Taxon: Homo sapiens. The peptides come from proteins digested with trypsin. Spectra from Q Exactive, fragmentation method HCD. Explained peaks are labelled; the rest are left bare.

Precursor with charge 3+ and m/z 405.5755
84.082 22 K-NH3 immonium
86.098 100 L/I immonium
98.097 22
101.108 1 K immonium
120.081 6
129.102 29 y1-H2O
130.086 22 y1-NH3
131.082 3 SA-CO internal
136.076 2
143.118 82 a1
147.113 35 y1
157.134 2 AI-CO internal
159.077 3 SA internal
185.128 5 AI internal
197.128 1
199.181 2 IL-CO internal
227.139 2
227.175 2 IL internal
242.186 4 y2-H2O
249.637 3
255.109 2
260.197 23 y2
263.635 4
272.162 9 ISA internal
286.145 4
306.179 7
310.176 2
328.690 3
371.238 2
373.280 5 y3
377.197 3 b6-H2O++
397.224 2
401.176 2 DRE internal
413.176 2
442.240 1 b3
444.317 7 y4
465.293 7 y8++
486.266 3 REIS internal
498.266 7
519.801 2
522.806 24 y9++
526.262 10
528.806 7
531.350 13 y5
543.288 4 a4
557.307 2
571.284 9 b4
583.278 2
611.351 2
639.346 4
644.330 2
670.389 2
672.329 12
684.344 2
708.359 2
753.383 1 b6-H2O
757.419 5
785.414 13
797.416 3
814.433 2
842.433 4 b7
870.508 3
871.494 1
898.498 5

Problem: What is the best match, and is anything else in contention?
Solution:
1) [Carbamidomethyl]-IDREISAILK 85%